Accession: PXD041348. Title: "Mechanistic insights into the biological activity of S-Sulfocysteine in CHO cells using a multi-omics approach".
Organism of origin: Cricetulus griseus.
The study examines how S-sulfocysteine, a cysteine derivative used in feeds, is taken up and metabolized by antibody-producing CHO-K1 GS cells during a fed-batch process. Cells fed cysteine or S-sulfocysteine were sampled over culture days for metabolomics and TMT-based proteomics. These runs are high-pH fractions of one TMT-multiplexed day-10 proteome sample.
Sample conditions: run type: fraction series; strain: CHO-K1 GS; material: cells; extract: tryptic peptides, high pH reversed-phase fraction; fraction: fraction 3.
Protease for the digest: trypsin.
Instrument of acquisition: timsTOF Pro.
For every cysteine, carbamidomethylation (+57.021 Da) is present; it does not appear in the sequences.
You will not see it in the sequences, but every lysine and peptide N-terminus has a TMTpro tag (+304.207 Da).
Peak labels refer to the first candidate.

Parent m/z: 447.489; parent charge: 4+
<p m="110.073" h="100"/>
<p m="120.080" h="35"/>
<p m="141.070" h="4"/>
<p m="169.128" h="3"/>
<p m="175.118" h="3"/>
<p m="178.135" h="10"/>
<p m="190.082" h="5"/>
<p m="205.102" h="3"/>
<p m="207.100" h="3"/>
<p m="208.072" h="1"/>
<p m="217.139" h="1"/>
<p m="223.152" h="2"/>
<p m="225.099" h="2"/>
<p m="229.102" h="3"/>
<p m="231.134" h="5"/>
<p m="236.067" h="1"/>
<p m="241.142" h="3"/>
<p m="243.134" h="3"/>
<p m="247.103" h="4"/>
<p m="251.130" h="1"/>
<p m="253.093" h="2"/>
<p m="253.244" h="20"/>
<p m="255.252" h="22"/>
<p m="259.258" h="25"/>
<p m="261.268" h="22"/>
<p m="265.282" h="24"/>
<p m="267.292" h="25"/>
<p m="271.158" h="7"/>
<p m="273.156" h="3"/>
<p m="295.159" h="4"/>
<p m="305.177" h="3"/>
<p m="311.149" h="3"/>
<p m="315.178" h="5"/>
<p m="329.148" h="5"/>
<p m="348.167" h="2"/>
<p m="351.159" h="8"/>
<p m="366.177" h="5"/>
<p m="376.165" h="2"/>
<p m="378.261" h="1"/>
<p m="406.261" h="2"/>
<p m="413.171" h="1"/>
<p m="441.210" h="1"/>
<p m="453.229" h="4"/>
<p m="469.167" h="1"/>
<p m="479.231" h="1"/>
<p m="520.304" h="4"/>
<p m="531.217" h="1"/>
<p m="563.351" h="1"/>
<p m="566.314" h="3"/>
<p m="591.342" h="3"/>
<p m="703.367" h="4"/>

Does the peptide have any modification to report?
No, nothing to report.

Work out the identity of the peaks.
110.073 [Imm-H], 120.080 [Imm-F], 175.118 [y1], 366.177 [internal-HLD], 378.261 [a1], 406.261 [b1], 453.229 [y3], 520.304 [b2], 563.351 [a3], 566.314 [y4], 591.342 [b3], 703.367 [y5]

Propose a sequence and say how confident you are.
- TNAQHLDHIMFR, 99%

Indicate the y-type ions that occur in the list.
y1, y3, y4 and y5.